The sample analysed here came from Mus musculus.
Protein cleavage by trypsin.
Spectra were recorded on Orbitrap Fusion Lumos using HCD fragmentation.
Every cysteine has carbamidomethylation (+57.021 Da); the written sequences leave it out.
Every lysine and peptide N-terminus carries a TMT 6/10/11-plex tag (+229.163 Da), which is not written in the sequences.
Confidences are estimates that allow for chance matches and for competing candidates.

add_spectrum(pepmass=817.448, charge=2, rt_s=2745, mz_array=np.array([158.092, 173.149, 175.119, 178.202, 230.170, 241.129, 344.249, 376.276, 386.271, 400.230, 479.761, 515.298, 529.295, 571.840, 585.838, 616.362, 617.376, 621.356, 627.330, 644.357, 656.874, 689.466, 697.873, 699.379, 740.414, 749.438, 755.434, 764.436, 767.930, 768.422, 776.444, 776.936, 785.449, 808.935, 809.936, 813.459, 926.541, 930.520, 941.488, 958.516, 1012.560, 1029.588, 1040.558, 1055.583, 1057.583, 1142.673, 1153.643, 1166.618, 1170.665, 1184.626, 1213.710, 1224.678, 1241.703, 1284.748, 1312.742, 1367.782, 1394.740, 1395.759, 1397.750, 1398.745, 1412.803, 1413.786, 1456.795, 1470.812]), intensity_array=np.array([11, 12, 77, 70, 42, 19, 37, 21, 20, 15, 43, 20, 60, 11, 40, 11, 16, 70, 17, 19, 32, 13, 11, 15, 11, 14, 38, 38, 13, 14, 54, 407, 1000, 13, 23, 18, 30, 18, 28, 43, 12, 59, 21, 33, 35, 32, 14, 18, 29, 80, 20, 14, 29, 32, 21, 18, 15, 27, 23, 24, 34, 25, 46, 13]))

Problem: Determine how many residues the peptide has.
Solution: Residues: 12.

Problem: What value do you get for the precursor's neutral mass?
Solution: Using (m/z − 1.00728) × 2, the mass is 1632.881 Da.

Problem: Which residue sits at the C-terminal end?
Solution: R (arginine).

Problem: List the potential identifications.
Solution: REELSNVLAAM(ox)R (0.99)

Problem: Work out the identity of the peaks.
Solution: 175.119 [y1]; 386.271 [b1]; 644.357 [b3]; 958.516 [b6]; 479.761 [b6^2]; 1057.583 [b7]; 529.295 [b7^2]; 1170.665 [b8]; 585.838 [b8^2]; 1241.703 [b9]; 621.356 [b9^2]; 1312.742 [b10]; 656.874 [b10^2]; 158.092 [y1-NH3]; 400.230 [y4-CH4SO]; 813.459 [y8-CH4SO]; 926.541 [y9-CH4SO]; 1055.583 [y10-CH4SO]; 1184.626 [y11-CH4SO]; 627.330 [b3-NH3]; 740.414 [b4-NH3]; 941.488 [b6-NH3]; 1040.558 [b7-NH3]; 1153.643 [b8-NH3]; 1224.678 [b9-NH3]; 616.362 [a3]; 930.520 [a6]; 1029.588 [a7]; 1142.673 [a8]; 1213.710 [a9]; 1284.748 [a10]; 785.449 [prec-CH4SO^2]; 808.935 [prec-NH3^2]; 230.170 [tag ion]

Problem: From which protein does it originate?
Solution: Large ribosomal subunit protein eL36 (Rpl36, P47964), residues 87 to 98.

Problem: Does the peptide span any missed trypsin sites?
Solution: 1 missed, following R1.

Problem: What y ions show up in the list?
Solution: y1.